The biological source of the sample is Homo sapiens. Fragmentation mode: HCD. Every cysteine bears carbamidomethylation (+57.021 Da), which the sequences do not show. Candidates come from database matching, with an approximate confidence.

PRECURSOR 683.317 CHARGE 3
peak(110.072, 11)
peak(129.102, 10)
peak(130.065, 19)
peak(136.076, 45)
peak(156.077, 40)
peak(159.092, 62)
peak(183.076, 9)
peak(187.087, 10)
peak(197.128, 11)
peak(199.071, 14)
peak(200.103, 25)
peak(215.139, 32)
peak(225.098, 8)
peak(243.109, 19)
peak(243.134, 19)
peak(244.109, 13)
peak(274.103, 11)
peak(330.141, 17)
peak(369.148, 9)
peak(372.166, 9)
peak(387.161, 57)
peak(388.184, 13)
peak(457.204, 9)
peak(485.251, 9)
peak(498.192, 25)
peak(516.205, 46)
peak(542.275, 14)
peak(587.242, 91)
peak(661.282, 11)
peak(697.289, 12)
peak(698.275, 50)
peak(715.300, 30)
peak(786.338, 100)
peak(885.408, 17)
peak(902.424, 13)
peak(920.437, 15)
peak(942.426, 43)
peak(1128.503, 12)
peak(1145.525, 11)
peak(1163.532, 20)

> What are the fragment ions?
786.338 is y8+; 587.242 is y6+; 159.092 is W immonium; 387.161 is y4+; 698.275 is y7-NH3+; 516.205 is y5+; 136.076 is Y immonium; 942.426 is y10+; 156.077 is y1+; 215.139 is a2+; 715.300 is y7+; 200.103 is AQ internal; 498.192 is y5-H2O+; 1163.532 is b11+; 243.134 is b2+; 243.109 is y2+; 330.141 is y3+; 885.408 is y9+; 920.437 is b9+; 244.109 is WG internal; 902.424 is b9-H2O+; 388.184 is b3-H2O+; 697.289 is y7-H2O+; 1128.503 is y11+; 661.282 is b6-H2O+; 110.072 is H immonium; 1145.525 is b11-H2O+; 274.103 is SEG internal; 372.166 is GAWG internal; 369.148 is y4-H2O+; 225.098 is y2-H2O+

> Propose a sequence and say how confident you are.
ELYSEGLGAWGVAQAEGSSH (99%)

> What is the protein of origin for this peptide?
Connector enhancer of kinase suppressor of ras 1 (CNKSR1, Q969H4), residues 663 to 682.

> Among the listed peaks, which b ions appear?
b2, b9 and b11.

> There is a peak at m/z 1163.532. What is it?
m/z 1163.532: b11+, the first 11 residues (ELYSEGLGAWG), charge 1+.